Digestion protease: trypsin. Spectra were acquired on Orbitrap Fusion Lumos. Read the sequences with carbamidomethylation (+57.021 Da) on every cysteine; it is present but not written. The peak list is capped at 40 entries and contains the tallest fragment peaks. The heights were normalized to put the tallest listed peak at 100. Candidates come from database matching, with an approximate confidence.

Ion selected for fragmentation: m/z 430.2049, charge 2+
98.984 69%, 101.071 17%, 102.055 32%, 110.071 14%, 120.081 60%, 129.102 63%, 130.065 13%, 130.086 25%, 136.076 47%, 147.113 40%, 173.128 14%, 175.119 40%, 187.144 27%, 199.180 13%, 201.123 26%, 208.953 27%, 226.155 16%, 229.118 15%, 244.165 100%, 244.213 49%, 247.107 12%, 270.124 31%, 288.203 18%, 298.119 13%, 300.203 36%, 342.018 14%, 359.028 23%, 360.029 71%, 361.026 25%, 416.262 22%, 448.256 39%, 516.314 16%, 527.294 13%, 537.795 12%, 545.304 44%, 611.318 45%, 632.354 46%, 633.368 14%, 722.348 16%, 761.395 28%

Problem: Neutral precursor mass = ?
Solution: Take the m/z, subtract 1.00728, multiply what remains by 2, and you get 858.395 Da.

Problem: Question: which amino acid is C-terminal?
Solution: K = lysine.

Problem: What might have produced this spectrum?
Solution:
* M(+15.99)TYGFPK	secure, 99%

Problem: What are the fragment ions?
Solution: 147.113 = y1+; 244.165 = y2+; 448.256 = y4+; 611.318 = y5+; 129.102 = y1-H2O+; 130.086 = y1-NH3+; 226.155 = y2-H2O+; 120.081 = immonium F; 136.076 = immonium Y

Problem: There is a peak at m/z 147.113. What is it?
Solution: The peak at m/z 147.113 comes from y1+, that is, the last residue (K), charge 1+.

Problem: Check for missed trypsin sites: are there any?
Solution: Missed sites: 0.